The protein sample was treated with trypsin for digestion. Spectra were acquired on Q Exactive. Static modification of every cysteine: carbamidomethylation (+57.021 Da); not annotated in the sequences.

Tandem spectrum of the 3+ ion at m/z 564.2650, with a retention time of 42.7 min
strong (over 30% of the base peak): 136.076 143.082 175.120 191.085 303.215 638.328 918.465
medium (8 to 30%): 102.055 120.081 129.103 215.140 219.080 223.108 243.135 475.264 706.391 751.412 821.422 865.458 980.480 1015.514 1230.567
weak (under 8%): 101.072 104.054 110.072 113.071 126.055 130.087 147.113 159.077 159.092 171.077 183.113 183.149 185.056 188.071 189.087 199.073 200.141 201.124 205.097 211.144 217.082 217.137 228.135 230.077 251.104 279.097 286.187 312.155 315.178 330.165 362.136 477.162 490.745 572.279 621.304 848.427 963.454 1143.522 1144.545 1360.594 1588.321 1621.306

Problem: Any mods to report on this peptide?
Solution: Yes. To be listed: deamidation on N7.

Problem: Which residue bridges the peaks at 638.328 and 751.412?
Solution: The residue matching the gap of 113.084 is leucine or isoleucine (L/I), residue mass 113.084.

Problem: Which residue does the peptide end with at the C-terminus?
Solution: Arginine, R.

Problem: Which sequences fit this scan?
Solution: SMIESYN[+0.9840]NLYGDKR (prob. 98%)

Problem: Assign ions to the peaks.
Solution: imm(E) 102.055 | imm(M) 104.054 | imm(Y) 136.076 | y1+ 175.120 | int(ES-CO) 189.087 | a2+ 191.085 | int(ES-H2O) 199.073 | int(NL-CO) 200.141 | int(IE-CO) 215.140 | int(ES) 217.082 | b2+ 219.080 | int(SY-CO) 223.108 | int(NL) 228.135 | int(N[+0.9840]N) 230.077 | int(IE) 243.135 | int(SY) 251.104 | int(YN[+0.9840]) 279.097 | y2-NH3+ 286.187 | y2+ 303.215 | int(IES-H2O) 312.155 | int(IES) 330.165 | y4+ 475.264 | y8++ 490.745 | y9++ 572.279 | y5-NH3+ 621.304 | y5+ 638.328 | y6+ 751.412 | y7-NH3+ 848.427 | y7+ 865.458 | y8-NH3+ 963.454 | y8+ 980.480